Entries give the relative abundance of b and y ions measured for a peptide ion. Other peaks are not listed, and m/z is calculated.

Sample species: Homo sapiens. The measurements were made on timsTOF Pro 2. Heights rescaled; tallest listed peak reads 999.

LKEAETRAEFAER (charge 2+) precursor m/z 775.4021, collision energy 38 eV
1. moz 1108.54 y 999 label y9
2. moz 375.20 y 892 label y3
3. moz 522.27 y 820 label y4
4. moz 371.23 y 785 label b3
5. moz 722.35 y 785 label y6
6. moz 442.27 y 749 label b4
7. moz 571.31 y 500 label b5
8. moz 1028.54 y 357 label b9

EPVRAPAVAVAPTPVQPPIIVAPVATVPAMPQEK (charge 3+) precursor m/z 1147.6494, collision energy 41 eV
1. moz 1091.62 y 999 label y21²⁺
2. moz 1052.12 y 880 label b21²⁺
3. moz 792.45 y 847 label b16²⁺
4. moz 553.31 y 813 label b5
5. moz 630.36 y 796 label b13²⁺
6. moz 632.31 y 779 label y5
7. moz 820.47 y 779 label b8
8. moz 1271.74 y 779 label b26²⁺
9. moz 1190.67 y 711 label y23²⁺
10. moz 993.56 y 694 label y19²⁺
11. moz 1275.72 y 677 label y25²⁺
12. moz 946.04 y 643 label b19²⁺
13. moz 1185.70 y 643 label b24²⁺
14. moz 1437.78 y 626 label y14
15. moz 990.57 y 542 label b10
16. moz 634.34 y 525 label y12²⁺
17. moz 1259.71 y 508 label b13
18. moz 501.27 y 474 label y4
19. moz 929.53 y 457 label y18²⁺
20. moz 531.31 y 423 label b11²⁺
21. moz 1267.67 y 423 label y12
22. moz 1000.51 y 406 label y9
23. moz 800.40 y 390 label y7
24. moz 1002.59 y 372 label b20²⁺
25. moz 1226.19 y 203 label y24²⁺
26. moz 840.98 y 169 label b17²⁺
27. moz 1071.55 y 169 label y10
28. moz 1087.64 y 169 label b22²⁺
29. moz 1221.22 y 169 label b25²⁺
30. moz 1338.71 y 169 label y13
31. moz 1583.89 y 169 label b16

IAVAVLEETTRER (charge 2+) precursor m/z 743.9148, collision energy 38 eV
1. moz 304.16 y 999 label y2
2. moz 454.30 y 957 label b5
3. moz 1132.60 y 744 label y9
4. moz 1373.74 y 723 label y12
5. moz 1203.63 y 638 label y10
6. moz 1033.53 y 553 label y8
7. moz 1183.67 y 553 label b11
8. moz 284.20 y 510 label b3
9. moz 920.44 y 468 label y7
10. moz 926.52 y 468 label b9
11. moz 662.36 y 425 label y5
12. moz 355.23 y 234 label b4
13. moz 696.43 y 213 label b7
14. moz 1312.71 y 213 label b12

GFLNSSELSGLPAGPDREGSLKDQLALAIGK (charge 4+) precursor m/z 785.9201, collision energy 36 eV
1. moz 928.55 y 999 label y9
2. moz 1018.56 y 899 label y20²⁺
3. moz 1105.55 y 719 label b11
4. moz 1203.67 y 719 label y24²⁺
5. moz 1311.71 y 549 label y26²⁺
6. moz 934.52 y 539 label y18²⁺
7. moz 501.34 y 529 label y5
8. moz 388.26 y 509 label y4
9. moz 735.33 y 509 label b7
10. moz 1107.06 y 490 label b22²⁺
11. moz 1320.67 y 450 label b26²⁺
12. moz 857.48 y 440 label y16²⁺
13. moz 970.03 y 430 label y19²⁺
14. moz 572.38 y 420 label y6
15. moz 1313.78 y 410 label y13
16. moz 432.22 y 360 label b4
17. moz 1598.92 y 360 label y15
18. moz 317.22 y 280 label y3
19. moz 848.41 y 270 label b8
20. moz 1330.66 y 270 label b14
21. moz 1075.10 y 240 label y21²⁺
22. moz 1285.15 y 240 label b25²⁺
23. moz 318.18 y 220 label b3
24. moz 1103.61 y 220 label y22²⁺
25. moz 519.26 y 210 label b5
26. moz 685.46 y 210 label y7
27. moz 528.82 y 200 label y10²⁺
28. moz 1147.13 y 110 label y23²⁺
29. moz 1268.19 y 110 label y25²⁺
30. moz 1468.79 y 110 label y29²⁺
31. moz 986.47 y 100 label b20²⁺

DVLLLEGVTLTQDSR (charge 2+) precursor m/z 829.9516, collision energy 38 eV
1. moz 441.27 y 999 label b4
2. moz 820.42 y 763 label y7
3. moz 328.19 y 631 label b3
4. moz 606.28 y 631 label y5
5. moz 976.51 y 613 label y9
6. moz 377.18 y 490 label y3
7. moz 719.37 y 471 label y6
8. moz 554.35 y 424 label b5
9. moz 1105.55 y 415 label y10
10. moz 505.24 y 405 label y4
11. moz 262.15 y 396 label y2
12. moz 919.48 y 377 label y8
13. moz 1218.63 y 339 label y11
14. moz 215.10 y 245 label b2
15. moz 1331.72 y 245 label y12
16. moz 683.40 y 236 label b6
17. moz 839.49 y 198 label b8
18. moz 740.42 y 94 label b7
19. moz 1053.62 y 94 label b10

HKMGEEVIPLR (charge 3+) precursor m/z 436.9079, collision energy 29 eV
1. moz 385.26 y 999 label y3
2. moz 397.20 y 538 label b3
3. moz 498.34 y 480 label y4
4. moz 712.31 y 461 label b6
5. moz 597.41 y 192 label y5

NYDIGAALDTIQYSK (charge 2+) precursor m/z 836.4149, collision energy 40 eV
1. moz 393.14 y 999 label b3
2. moz 1166.61 y 937 label y11
3. moz 854.43 y 722 label y7
4. moz 506.22 y 669 label b4
5. moz 1109.58 y 571 label y10
6. moz 638.35 y 562 label y5
7. moz 234.14 y 544 label y2
8. moz 739.40 y 535 label y6
9. moz 278.11 y 500 label b2
10. moz 525.27 y 490 label y4
11. moz 1038.55 y 473 label y9
12. moz 397.21 y 464 label y3
13. moz 1279.69 y 455 label y12
14. moz 967.51 y 437 label y8
15. moz 563.25 y 375 label b5
16. moz 1394.72 y 366 label y13
17. moz 818.40 y 339 label b8
18. moz 705.32 y 312 label b7
19. moz 1275.62 y 268 label b12
20. moz 634.28 y 89 label b6
21. moz 1034.48 y 89 label b10

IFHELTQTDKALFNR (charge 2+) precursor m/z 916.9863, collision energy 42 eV
1. moz 620.35 y 999 label y5
2. moz 1092.58 y 804 label y9
3. moz 1193.63 y 682 label y10
4. moz 398.22 y 609 label b3
5. moz 527.26 y 585 label b4
6. moz 748.45 y 536 label y6
7. moz 1435.75 y 536 label y12
8. moz 549.31 y 244 label y4